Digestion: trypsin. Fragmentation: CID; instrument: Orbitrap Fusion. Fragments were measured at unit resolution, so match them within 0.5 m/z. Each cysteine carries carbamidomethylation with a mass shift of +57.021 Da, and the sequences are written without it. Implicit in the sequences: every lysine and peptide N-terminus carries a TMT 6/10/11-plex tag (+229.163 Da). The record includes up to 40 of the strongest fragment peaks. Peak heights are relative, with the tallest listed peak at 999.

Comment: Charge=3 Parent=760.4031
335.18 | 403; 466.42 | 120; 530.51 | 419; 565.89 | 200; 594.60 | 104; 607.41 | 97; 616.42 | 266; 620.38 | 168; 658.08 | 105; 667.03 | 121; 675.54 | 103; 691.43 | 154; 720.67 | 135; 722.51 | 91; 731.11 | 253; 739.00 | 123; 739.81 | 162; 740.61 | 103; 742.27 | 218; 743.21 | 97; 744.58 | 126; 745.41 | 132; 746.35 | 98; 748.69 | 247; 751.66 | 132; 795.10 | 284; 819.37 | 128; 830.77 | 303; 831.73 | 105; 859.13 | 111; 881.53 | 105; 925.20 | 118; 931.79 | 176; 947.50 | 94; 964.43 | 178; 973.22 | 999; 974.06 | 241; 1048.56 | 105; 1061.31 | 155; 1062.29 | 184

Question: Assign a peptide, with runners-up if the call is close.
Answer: KSAWQATTQQAGLDCR
Certainty: almost certain
Also possible: none

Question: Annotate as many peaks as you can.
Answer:
- y2+ +CR, 335.18
- y5+ +GLD, 620.38
- y6+ +A, 691.43
- y7+ +Q, 819.37
- y8+ +Q, 947.50
- y9+ +T, 1048.56
- b3+ +KSA, 745.41
- b4+ +W, 931.79
- b4++, 466.42
- b5++ +Q, 530.51
- b6++ +A, 565.89
- b7++ +T, 616.42
- b8++ +T, 667.03
- b9++ +Q, 731.11
- b11++ +QA, 830.77
- b12++ +G, 859.13
- b14++ +LD, 973.22
- b8-H2O++, 658.08

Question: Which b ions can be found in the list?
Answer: b3, b4, b5, b6, b7, b8, b9, b11, b12 and b14.

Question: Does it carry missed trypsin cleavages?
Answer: 1, after K1.